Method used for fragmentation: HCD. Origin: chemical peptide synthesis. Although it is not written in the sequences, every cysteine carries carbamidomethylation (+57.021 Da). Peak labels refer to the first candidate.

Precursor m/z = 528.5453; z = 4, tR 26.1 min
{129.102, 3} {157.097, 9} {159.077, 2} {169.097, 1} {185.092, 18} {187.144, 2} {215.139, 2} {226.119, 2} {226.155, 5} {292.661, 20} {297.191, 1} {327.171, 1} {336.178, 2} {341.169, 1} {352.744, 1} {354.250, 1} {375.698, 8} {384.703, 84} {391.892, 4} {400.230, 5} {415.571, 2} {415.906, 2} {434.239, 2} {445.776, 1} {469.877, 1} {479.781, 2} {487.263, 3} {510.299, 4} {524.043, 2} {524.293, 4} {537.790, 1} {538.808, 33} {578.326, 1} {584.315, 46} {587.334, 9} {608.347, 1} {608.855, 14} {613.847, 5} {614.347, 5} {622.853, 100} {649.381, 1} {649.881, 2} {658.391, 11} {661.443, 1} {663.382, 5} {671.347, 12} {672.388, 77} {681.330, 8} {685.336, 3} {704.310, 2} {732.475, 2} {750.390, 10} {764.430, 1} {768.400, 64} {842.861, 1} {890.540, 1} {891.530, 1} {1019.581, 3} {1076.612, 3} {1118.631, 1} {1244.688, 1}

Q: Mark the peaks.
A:
| m/z | ion |
|---|---|
| 157.10 | int(PS-CO) |
| 159.08 | int(AS) |
| 169.10 | int(PA) |
| 185.09 | int(PS) |
| 226.12 | int(PQ) |
| 226.16 | b2 |
| 292.66 | y5++ |
| 327.17 | y6-H2O++ |
| 336.18 | y6++ |
| 354.25 | b3 |
| 375.70 | y7-H2O++ |
| 384.70 | y7++ |
| 391.89 | b12+++ |
| 400.23 | y3 |
| 415.57 | b13+++ |
| 415.91 | b13+++ isotope |
| 434.24 | y8++ |
| 445.78 | b9++ |
| 487.26 | y4 |
| 510.30 | b10++ |
| 524.04 | parent-H2O++++ |
| 524.29 | parent-NH3++++ |
| 537.79 | y11-H2O++ |
| 538.81 | b11++ |
| 578.33 | b12-H2O++ |
| 584.32 | y5 |
| 587.33 | b12++ |
| 613.85 | b13-H2O++ |
| 614.35 | b13-H2O++ isotope |
| 622.85 | b13++ |
| 661.44 | b6 |
| 663.38 | b14-H2O++ |
| 671.35 | y6 |
| 672.39 | b14++ |
| 732.48 | b7 |
| 750.39 | y7-H2O |
| 764.43 | b16++ |
| 768.40 | y7 |
| 890.54 | b9 |
| 1019.58 | b10 |
| 1076.61 | b11 |
| 1244.69 | b13 |

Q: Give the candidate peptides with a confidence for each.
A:
#1 KPKPPLASAEGPAVPSPSPQR: confident, 99%

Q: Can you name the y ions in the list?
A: y3, y4, y5, y6, y7 and y8.

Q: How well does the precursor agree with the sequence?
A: theoretical_mz=528.5456; error=-0.7 ppm.

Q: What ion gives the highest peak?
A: The signal at m/z 622.853 corresponds to b13++, namely the first 13 residues (KPKPPLASAEGPA), charge 2+.